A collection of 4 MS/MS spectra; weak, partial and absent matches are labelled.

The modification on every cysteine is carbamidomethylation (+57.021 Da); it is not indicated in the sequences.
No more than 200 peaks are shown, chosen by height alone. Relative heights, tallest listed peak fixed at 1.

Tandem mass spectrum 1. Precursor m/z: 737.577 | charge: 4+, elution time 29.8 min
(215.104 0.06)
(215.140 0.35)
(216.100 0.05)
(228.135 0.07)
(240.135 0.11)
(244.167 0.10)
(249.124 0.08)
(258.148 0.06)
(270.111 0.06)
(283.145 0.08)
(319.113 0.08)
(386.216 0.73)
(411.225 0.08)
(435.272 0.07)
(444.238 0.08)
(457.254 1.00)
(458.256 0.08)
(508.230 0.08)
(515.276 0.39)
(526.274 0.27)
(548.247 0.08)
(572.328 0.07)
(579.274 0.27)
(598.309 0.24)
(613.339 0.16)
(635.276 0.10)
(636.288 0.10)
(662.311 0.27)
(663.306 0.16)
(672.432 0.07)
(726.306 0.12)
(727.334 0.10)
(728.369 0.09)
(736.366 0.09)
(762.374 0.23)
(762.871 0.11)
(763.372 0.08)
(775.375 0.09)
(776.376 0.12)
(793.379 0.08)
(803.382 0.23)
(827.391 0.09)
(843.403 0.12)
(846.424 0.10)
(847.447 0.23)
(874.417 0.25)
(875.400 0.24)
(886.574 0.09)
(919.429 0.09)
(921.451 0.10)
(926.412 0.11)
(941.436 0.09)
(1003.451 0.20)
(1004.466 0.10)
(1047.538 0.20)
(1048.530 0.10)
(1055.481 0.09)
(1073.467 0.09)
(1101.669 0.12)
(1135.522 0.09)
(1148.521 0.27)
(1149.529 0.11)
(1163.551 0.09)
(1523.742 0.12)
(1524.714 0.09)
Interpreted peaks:
y3 +WM(ox)R	508.230
y4 +A	579.274
y5 +M(ox)	726.306
b4	548.247
b5 +S	635.276
b7 +PA	803.382
b8 +A	874.417
b9 +E	1003.451
b15++	875.400
y3-CH4SO	444.238
y4-CH4SO	515.276
y5-CH4SO	662.311
y19-NH3++	1148.521
a2	249.124
a7	775.375
internal-PAA	240.135
Peptide call: FEDRSPAAECLSEKETEELM(ox)AWM(ox)R
Match confidence: 90%
Formula: C123H191N33O45S3; Protein's organism: Homo sapiens; Neutral mass: 2946.279 Da

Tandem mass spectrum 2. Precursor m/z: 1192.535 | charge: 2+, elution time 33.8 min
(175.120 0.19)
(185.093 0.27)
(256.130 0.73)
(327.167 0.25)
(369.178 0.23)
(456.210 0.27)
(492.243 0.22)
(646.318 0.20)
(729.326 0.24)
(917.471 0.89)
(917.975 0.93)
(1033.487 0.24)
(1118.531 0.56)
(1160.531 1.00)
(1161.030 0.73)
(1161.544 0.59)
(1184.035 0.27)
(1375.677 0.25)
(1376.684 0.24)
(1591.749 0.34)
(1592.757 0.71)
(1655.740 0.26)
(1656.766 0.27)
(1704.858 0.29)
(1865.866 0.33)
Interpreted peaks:
y1 +R	175.120
y3 +WM	492.243
y13	1655.740
b2 +SP	185.093
b3 +A	256.130
b4 +A	327.167
b5 +E	456.210
b7 +CL	729.326
y5-CH4SO	646.318
y9-CH4SO	1118.531
y11-CH4SO	1375.677
y13-CH4SO	1591.749
p-CH4SO++	1160.531
internal-PAAE	369.178
p-CH4SO++ iso1	1161.030
y11-CH4SO iso1	1376.684
Peptide call: SPAAECLSEKETEELM(ox)AWMR
Match confidence: 85%
Formula: C99H158N26O36S3; Protein's organism: Homo sapiens; Neutral mass: 2383.055 Da

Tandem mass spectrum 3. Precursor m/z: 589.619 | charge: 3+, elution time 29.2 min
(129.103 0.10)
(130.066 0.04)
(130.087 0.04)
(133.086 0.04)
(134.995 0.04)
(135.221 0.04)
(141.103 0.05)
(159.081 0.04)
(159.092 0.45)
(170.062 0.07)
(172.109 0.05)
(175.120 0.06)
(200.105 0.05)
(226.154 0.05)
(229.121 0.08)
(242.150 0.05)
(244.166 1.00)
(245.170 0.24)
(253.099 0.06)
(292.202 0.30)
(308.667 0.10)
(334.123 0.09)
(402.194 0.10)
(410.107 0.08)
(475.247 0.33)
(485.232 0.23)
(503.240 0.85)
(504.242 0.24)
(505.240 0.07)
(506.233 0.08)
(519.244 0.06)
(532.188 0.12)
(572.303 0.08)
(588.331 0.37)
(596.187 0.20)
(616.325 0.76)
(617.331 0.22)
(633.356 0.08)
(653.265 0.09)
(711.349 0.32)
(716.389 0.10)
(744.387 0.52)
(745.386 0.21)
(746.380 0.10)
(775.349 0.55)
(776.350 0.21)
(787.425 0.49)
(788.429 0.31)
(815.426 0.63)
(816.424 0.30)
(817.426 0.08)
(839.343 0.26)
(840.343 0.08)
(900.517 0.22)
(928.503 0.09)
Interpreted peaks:
y2 +PK	244.166
y4 +M(ox)D	506.233
y5 +M(ox)	653.265
y6 +W	839.343
b3 +RMN	402.194
b4 +T	503.240
b5 +L	616.325
b5++	308.667
b6 +Q	744.387
b7 +A	815.426
b8 +I	928.503
y1-H2O	129.103
y1-NH3	130.087
y2-H2O	226.154
y6-CH4SO	775.349
b4-H2O	485.232
a4	475.247
a5	588.331
a6	716.389
a7	787.425
a8	900.517
internal-QA-CO	172.109
internal-QA	200.105
internal-LQ	242.150
internal-WM(ox)	334.123
internal-M(ox)M(ox)D	410.107
internal-WM(ox)M(ox)D	596.187
immonium W	159.092
y2 iso1	245.170
b4 iso1	504.242
b5 iso1	617.331
b6 iso1	745.386
y6-CH4SO iso1	776.350
a7 iso1	788.429
b7 iso1	816.424
b7 iso2	817.426
y6 iso1	840.343
Peptide call: RMNTLQAIWM(ox)M(ox)DPK
Match confidence: 99%
Formula: C75H123N21O22S3; Protein's organism: Homo sapiens; Neutral mass: 1765.835 Da

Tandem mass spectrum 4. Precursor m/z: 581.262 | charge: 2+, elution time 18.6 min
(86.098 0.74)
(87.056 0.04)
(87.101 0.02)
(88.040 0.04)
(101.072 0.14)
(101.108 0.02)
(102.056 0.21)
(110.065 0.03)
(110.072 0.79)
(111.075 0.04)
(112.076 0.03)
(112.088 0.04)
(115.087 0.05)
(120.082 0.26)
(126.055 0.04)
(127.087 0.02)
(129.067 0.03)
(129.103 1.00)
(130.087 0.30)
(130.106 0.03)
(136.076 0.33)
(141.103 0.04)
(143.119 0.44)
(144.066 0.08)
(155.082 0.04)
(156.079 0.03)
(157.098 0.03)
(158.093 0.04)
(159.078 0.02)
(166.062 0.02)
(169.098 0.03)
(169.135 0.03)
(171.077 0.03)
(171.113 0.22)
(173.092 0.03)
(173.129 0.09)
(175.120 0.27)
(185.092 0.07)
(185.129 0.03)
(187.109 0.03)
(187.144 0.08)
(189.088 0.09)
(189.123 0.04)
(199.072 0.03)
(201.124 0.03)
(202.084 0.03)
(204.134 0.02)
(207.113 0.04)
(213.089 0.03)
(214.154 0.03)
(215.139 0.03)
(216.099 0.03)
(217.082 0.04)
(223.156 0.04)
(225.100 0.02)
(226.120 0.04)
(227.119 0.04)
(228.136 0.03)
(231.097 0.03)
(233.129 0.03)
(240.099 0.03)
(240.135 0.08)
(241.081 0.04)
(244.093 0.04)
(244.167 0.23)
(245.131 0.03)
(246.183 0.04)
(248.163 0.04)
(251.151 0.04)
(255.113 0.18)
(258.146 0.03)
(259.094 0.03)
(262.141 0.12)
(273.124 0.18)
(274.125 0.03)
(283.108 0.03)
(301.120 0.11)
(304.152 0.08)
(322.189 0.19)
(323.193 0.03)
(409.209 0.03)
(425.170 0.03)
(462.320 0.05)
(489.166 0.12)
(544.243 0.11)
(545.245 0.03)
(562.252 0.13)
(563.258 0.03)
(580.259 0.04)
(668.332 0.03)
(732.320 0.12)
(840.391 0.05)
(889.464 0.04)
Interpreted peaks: none
Peptide call: no peptide assigned
Neutral mass: 1160.509 Da

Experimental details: The sample material stems from Homo sapiens. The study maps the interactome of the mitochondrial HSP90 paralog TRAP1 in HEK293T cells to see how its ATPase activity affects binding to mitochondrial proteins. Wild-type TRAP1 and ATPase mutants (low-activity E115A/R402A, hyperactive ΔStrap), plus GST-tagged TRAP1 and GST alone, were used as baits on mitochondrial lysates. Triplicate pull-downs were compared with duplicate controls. Experimental condition: strain: HEK293T; material: mitochondrial lysate pull-down; treatment: bait: TRAP1 ΔStrap (hyperactive ATPase). The peptides result from digestion with trypsin. The fragmentation method was HCD, and the measurements were made on Q Exactive.